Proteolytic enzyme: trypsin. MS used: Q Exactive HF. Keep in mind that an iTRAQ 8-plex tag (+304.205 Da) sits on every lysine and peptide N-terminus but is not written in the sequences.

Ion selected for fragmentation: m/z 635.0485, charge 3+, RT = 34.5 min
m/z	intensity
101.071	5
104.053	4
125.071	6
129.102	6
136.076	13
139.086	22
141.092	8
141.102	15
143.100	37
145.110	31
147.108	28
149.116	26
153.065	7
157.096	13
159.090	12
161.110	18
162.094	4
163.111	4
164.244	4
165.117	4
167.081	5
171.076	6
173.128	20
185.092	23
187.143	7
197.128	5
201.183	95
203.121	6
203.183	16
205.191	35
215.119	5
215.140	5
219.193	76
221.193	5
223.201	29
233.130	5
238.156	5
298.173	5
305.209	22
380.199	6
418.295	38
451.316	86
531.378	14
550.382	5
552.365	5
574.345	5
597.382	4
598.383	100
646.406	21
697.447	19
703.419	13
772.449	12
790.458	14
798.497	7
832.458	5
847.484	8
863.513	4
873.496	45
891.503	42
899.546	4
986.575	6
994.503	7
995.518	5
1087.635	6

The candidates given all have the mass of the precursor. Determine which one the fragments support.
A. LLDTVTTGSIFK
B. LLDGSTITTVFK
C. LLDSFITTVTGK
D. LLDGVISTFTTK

B fits best. Match counts for b and y ions: 6 for A, 11 for B, 4 for C and 6 for D.

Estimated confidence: 0.99
Identified fragments: tag ion at 305.209; b1 at 418.295; y1 at 451.316; b2 at 531.378; y2 at 598.383; b3 at 646.406; y3 at 697.447; b4 at 703.419; b5-H2O at 772.449; b5 at 790.458; y4 at 798.497; a6 at 863.513; b6-H2O at 873.496; b6 at 891.503; y5 at 899.546; b7-H2O at 986.575